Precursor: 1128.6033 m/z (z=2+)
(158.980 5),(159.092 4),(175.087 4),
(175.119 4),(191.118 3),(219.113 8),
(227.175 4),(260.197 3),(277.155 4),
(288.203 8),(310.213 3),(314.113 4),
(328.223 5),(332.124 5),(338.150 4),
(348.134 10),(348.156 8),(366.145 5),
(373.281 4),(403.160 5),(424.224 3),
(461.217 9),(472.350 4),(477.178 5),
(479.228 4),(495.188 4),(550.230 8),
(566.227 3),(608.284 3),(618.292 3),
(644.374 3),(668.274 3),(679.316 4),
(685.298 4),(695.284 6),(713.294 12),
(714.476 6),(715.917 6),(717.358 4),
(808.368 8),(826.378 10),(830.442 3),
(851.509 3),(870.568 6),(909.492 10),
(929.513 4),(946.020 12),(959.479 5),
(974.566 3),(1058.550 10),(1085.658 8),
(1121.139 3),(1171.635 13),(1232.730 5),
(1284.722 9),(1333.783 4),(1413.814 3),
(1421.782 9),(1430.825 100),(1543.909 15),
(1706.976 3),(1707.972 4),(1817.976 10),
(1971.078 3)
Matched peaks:
m/z 260.197: y2 +LK
m/z 373.281: y3 +L
m/z 472.350: y4 +V
m/z 714.476: y6 +LE
m/z 870.568: y8 +GV
m/z 1085.658: y10 +SQ
m/z 1232.730: y11 +F
m/z 1333.783: y12 +T
m/z 1430.825: y13 +P
m/z 715.917: y13++
m/z 1543.909: y14 +L
m/z 1706.976: y15 +Y
m/z 219.113: b2 +FA
m/z 348.156: b3 +E
m/z 550.230: b4 +W(ox)
m/z 713.294: b5 +Y
m/z 826.378: b6 +L
m/z 946.020: y16-H2O++
m/z 695.284: b5-H2O
m/z 808.368: b6-H2O
m/z 191.118: a2
m/z 685.298: a5
m/z 227.175: LL internal
m/z 277.155: YL internal
m/z 314.113: EW(ox)-H2O internal
m/z 332.124: EW(ox) internal
m/z 338.150: W(ox)Y-CO internal
m/z 366.145: W(ox)Y internal
m/z 403.160: AEW(ox) internal
m/z 477.178: EW(ox)Y-H2O internal
m/z 479.228: W(ox)YL internal
m/z 495.188: EW(ox)Y internal
m/z 566.227: AEW(ox)Y internal
m/z 618.292: PTFSQG internal
m/z 159.092: immonium W
m/z 1707.972: y15 isotope
Proposed sequence: FAEW(ox)YLPTFSQGVLEVLLK (prob. 0.90)
PTMs: oxidation on W4; Calculated mass: 2255.1878 Da; Error: +1.9 ppm; Bonds covered: 13 of 18; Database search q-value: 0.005; Neutral mass: 2255.192 Da; Residues whose order the peaks leave open: F1-A2, S10-Q11, G12-V13, L14-E15, L18-K19

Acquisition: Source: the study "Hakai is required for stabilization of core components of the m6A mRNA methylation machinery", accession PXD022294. Species of origin: Drosophila melanogaster. Experimental condition: strain: S2R+; material: cells; genotype: control knockdown (lacZ dsRNA). Cleaved with trypsin. Fragmentation was carried out by HCD, with Q Exactive Plus as the instrument.